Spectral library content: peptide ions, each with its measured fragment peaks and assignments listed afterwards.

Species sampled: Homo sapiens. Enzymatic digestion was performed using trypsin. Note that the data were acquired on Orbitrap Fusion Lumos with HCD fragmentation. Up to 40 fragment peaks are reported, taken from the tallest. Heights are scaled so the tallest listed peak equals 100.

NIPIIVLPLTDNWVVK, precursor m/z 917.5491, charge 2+
peak_mz=178.222, ab=3
peak_mz=183.149, ab=23, ion=int(IP-CO)
peak_mz=200.140, ab=25, ion=a2
peak_mz=211.144, ab=34, ion=int(IP)
peak_mz=213.160, ab=3, ion=int(IV)
peak_mz=228.134, ab=10, ion=b2
peak_mz=296.234, ab=3
peak_mz=310.213, ab=3, ion=int(VLP)
peak_mz=324.229, ab=40, ion=int(IPI)
peak_mz=325.188, ab=6, ion=b3
peak_mz=395.303, ab=9
peak_mz=423.298, ab=41, ion=int(PIIV)
peak_mz=437.314, ab=3, ion=int(IPII)
peak_mz=438.273, ab=6, ion=b4
peak_mz=508.386, ab=5
peak_mz=536.382, ab=15, ion=int(PIIVL)
peak_mz=551.358, ab=7, ion=b5
peak_mz=645.374, ab=7, ion=y5
peak_mz=650.425, ab=11, ion=b6
peak_mz=710.316, ab=3
peak_mz=727.344, ab=6, ion=int(PLTDNW)
peak_mz=760.399, ab=3, ion=y6
peak_mz=763.511, ab=4, ion=b7
peak_mz=804.481, ab=3
peak_mz=809.389, ab=3
peak_mz=826.411, ab=7
peak_mz=861.446, ab=6, ion=y7
peak_mz=925.481, ab=6
peak_mz=939.493, ab=3
peak_mz=974.535, ab=3, ion=y8
peak_mz=1038.563, ab=3
peak_mz=1054.570, ab=4, ion=y9-NH3
peak_mz=1071.584, ab=100, ion=y9
peak_mz=1184.666, ab=31, ion=y10
peak_mz=1283.734, ab=26, ion=y11
peak_mz=1396.818, ab=15, ion=y12
peak_mz=1397.822, ab=16, ion=y12 isotope
peak_mz=1509.891, ab=3, ion=y13
peak_mz=1606.952, ab=12, ion=y14
peak_mz=1607.957, ab=16, ion=y14 isotope
Reliability: 99%

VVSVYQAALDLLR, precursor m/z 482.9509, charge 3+
peak_mz=136.076, ab=61, ion=immonium Y
peak_mz=157.133, ab=11
peak_mz=159.113, ab=16
peak_mz=169.134, ab=13
peak_mz=171.149, ab=57, ion=a2
peak_mz=175.119, ab=26, ion=y1
peak_mz=178.224, ab=20
peak_mz=181.097, ab=15
peak_mz=199.144, ab=24, ion=b2
peak_mz=201.124, ab=20
peak_mz=221.128, ab=16
peak_mz=228.134, ab=14
peak_mz=242.149, ab=11
peak_mz=249.123, ab=12
peak_mz=268.166, ab=22, ion=b3-H2O
peak_mz=286.177, ab=10, ion=b3
peak_mz=288.202, ab=15, ion=y2
peak_mz=292.129, ab=30, ion=int(YQ)
peak_mz=299.174, ab=16
peak_mz=325.188, ab=17
peak_mz=342.215, ab=11
peak_mz=350.172, ab=10, ion=int(SVY)
peak_mz=363.168, ab=12, ion=int(YQA)
peak_mz=367.235, ab=23, ion=b4-H2O
peak_mz=369.177, ab=13
peak_mz=370.209, ab=31
peak_mz=385.250, ab=13, ion=b4
peak_mz=401.287, ab=49, ion=y3
peak_mz=449.245, ab=11
peak_mz=455.300, ab=24
peak_mz=465.287, ab=11
peak_mz=516.316, ab=90, ion=y4
peak_mz=531.255, ab=12
peak_mz=629.400, ab=100, ion=y5
peak_mz=676.361, ab=14, ion=b6
peak_mz=700.436, ab=69, ion=y6
peak_mz=771.474, ab=83, ion=y7
peak_mz=882.514, ab=17, ion=y8-NH3
peak_mz=899.535, ab=17, ion=y8
peak_mz=1062.592, ab=15, ion=y9
Reliability: 99%